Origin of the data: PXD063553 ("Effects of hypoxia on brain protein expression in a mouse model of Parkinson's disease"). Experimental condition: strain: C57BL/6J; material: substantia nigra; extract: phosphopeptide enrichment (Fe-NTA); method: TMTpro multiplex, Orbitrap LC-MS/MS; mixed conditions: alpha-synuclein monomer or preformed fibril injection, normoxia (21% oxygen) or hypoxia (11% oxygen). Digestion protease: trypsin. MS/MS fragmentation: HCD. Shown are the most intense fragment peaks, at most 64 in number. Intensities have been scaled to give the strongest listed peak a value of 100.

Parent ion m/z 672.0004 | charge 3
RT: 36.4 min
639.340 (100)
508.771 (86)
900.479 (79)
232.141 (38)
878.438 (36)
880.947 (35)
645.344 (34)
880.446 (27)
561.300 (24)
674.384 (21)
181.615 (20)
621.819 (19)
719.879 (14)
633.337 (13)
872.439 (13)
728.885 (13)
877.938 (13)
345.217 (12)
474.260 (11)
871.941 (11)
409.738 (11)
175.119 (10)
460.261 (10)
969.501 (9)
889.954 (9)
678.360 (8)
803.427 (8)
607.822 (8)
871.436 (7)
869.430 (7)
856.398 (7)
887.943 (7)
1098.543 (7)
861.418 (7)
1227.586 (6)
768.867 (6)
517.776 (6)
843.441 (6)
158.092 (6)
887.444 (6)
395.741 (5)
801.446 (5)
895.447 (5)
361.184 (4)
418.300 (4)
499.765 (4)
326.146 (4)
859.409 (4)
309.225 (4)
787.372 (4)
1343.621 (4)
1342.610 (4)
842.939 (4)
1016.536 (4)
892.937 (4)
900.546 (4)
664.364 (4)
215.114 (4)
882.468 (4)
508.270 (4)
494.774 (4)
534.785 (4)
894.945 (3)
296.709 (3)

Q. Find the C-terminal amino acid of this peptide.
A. Arginine, R.

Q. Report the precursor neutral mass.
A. Neutral mass: 2012.979 Da; formula: (m/z − 1.00728) × 3.

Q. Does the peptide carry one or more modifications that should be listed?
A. Yes. Mods: a TMTpro tag on the N-terminus and phosphorylation on S6.

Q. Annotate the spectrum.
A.
| m/z | ion |
|---|---|
| 175.119 | y1 |
| 232.141 | y2 |
| 361.184 | y3 |
| 561.300 | y5 |
| 674.384 | y6 |
| 803.427 | y7 |
| 900.479 | y8 |
| 418.300 | b1 |
| 345.217 | b3 2+ |
| 409.738 | b4 2+ |
| 474.260 | b5 2+ |
| 158.092 | y1-NH3 |
| 215.114 | y2-NH3 |
| 882.468 | y8-H2O |
| 969.501 | y9-H3PO4 |
| 1098.543 | y10-H3PO4 |
| 1227.586 | y11-H3PO4 |
| 1342.610 | y12-H3PO4 |
| 801.446 | b4-NH3 |
| 1016.536 | b6-H3PO4 |
| 508.771 | b6-H3PO4 2+ |
| 621.819 | b8-H3PO4 2+ |
| 678.360 | b9-H3PO4 2+ |
| 728.885 | b10-H3PO4 2+ |
| 768.867 | b10-H2O 2+ |
| 842.939 | b12-H3PO4 2+ |
| 639.340 | prec-H3PO4 3+ |
| 843.441 | b12-H3PO4 2+ iso1 |
| 1343.621 | y12-H3PO4 iso1 |

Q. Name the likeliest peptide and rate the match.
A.
  [TMTpro]-LRDEES[Phospho]PEITVEGR (confidence 99%)

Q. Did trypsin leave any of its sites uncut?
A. Yes, 1: after R2.

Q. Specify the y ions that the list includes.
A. y1, y2, y3, y5, y6, y7 and y8.

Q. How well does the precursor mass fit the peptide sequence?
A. Calc. m/z 671.9986, error +2.6 ppm.

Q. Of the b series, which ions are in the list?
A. b1, b3, b4 and b5.